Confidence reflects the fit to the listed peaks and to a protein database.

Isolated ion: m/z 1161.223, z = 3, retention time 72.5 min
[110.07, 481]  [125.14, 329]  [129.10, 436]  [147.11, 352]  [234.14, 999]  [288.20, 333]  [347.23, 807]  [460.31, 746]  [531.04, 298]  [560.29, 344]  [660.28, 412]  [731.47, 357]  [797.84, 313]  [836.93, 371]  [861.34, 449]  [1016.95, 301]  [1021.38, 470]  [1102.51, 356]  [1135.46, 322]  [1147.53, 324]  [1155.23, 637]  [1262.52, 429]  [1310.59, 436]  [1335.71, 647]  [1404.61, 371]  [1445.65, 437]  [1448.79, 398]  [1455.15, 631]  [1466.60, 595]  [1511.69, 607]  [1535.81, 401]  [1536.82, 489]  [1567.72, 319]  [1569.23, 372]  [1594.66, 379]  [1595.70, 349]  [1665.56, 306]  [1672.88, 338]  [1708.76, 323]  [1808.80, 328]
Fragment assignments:
ion	m/z
imm H	110.07
y1-H2O	129.10
y1	147.11
y2	234.14
y3	347.23
y4	460.31
y7	731.47
y18²⁺	836.93
b19²⁺	1102.51
b9	1135.46
precursor-H2O³⁺	1155.23
b25²⁺	1310.59
y15	1335.71
b27²⁺	1404.61
y16	1448.79
b28²⁺	1455.15
b29²⁺	1511.69
y17	1535.81
y17 13C	1536.82
y18	1672.88
b14	1708.76
What it could be:
  [Acetyl]-KEAESC[Carbamidomethyl]DC[Carbamidomethyl]LQGFQLTHSLGGGTGSGMGTLLISK [45%]
  [Acetyl]-KEAESC[Carbamidomethyl]DC[Carbamidomethyl]LQGFQLTHSLGGGTGSGMGTLLLSK [45%]
These differ only by I and L, which have the same mass.

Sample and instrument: The specimen is from Homo sapiens. Experimental condition: clinical group: histologically normal; time: adult; material: prostate; extract: SDS-PAGE gel protein fractionation; method: gel fractionation, LTQ Orbitrap Elite; fraction: 14. Digested with trypsin. Which fragmentation method? HCD.